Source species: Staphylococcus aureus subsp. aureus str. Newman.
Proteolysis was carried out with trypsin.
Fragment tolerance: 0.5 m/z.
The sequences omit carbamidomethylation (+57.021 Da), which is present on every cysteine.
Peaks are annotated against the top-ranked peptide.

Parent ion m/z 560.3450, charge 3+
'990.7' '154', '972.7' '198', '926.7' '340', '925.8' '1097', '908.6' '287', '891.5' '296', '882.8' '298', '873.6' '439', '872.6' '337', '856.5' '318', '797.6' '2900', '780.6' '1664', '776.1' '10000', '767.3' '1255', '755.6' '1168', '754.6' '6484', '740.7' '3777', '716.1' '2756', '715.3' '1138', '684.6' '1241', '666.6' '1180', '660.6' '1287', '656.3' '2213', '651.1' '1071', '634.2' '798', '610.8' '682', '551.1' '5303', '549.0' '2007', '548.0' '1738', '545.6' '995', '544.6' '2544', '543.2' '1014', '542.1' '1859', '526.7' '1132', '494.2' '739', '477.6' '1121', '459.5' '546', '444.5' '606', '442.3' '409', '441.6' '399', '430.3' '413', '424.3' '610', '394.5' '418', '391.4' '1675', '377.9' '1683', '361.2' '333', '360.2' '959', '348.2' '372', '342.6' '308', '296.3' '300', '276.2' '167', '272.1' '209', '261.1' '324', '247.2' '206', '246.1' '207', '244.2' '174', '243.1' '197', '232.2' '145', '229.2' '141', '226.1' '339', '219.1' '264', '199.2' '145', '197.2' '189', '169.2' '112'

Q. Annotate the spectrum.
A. y2 (261.1), y3 (360.2), y4 (459.5), y7 (754.6), y7++ (377.9), y8 (882.8), y13++ (740.7), y14++ (776.1), b7 (797.6), b8 (925.8), b12++ (660.6), b3-NH3 (296.3), b4-H2O (424.3), b6-H2O (666.6), b8-NH3 (908.6), b14++ or y14-H2O++ (767.3), y3 isotope (361.2), y7 isotope (755.6), b8 isotope (926.7)

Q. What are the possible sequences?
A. KALEQNLKPVVVVNK - 99%

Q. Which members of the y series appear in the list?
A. y2, y3, y4, y7, y8, y13 and y14.

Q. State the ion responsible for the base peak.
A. The peak at m/z 776.1 is y14++: the last 14 residues (ALEQNLKPVVVVNK), charge 2+.

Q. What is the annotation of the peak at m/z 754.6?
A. The peak at m/z 754.6 comes from y7, that is, the last 7 residues (PVVVVNK), charge 1+.

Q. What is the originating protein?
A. Large ribosomal subunit assembly factor BipA (bipA, A0A0H3KC48), residues 118 to 132.